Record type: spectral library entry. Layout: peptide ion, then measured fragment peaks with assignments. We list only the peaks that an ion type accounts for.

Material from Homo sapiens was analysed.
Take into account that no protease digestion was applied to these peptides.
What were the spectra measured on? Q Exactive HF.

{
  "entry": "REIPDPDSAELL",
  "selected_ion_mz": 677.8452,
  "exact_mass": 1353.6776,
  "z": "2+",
  "mz_values": [102.055, 131.081, 132.102, 159.076, 183.149, 201.086, 211.143, 213.087, 215.138, 243.133, 245.185, 282.107, 286.149, 288.117, 300.117, 371.239, 399.233, 446.709, 455.715, 482.227, 500.198, 594.284, 611.312, 823.392, 892.411, 910.425, 981.460, 1082.506, 1110.502],
  "intensity_values": [27, 3, 26, 8, 4, 14, 6, 14, 6, 6, 32, 17, 8, 8, 8, 9, 26, 12, 8, 9, 4, 4, 100, 30, 18, 13, 23, 23, 79],
  "annotation": ["immonium E", "int(SA-CO)", "y1", "int(SA)", "int(IP-CO)", "int(AE)", "int(IP)", "int(PD)", "int(EI-CO)", "int(EI)", "y2", "int(PDS-H2O)", "b2", "int(SAE)", "int(PDS)", "a3", "b3", "b8-H2O(2+)", "b8(2+)", "b9-H2O(2+)", "int(PDSAE)", "b5-NH3", "b5", "b7", "b8-H2O", "b8", "b9", "a10", "b10"]
}
ID confidence: 99%